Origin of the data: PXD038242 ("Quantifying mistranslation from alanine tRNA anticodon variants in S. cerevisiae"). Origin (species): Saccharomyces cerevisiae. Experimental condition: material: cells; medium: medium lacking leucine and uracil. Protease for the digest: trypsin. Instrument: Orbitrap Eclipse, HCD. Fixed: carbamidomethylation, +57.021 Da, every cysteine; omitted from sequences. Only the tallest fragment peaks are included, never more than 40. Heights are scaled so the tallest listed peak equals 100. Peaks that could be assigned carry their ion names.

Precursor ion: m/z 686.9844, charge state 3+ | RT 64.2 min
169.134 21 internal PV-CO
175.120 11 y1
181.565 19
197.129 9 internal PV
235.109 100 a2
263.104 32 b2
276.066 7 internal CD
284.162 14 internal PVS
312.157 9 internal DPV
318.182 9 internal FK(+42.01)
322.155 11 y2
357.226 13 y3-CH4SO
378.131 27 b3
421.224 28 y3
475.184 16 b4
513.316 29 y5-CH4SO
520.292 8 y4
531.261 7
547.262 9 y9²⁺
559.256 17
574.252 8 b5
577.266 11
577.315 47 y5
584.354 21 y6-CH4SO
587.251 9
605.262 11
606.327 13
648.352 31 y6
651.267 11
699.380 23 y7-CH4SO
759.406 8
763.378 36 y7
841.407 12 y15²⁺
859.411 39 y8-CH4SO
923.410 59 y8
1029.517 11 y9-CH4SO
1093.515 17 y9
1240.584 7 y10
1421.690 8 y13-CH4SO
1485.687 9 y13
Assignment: DFDPVSGTFK(+42.01)CDAGVVM(+15.99)R (very strong, 99%)
Formula: C88H135N23O30S2 | Calculated monoisotopic mass: 2057.9187 Da | Intensity explained: 87% | Bonds covered: 14 of 17 | Protein: D-2-hydroxyglutarate--pyruvate transhydrogenase DLD3 (DLD3, P39976) | Precursor neutral mass: 2057.931 Da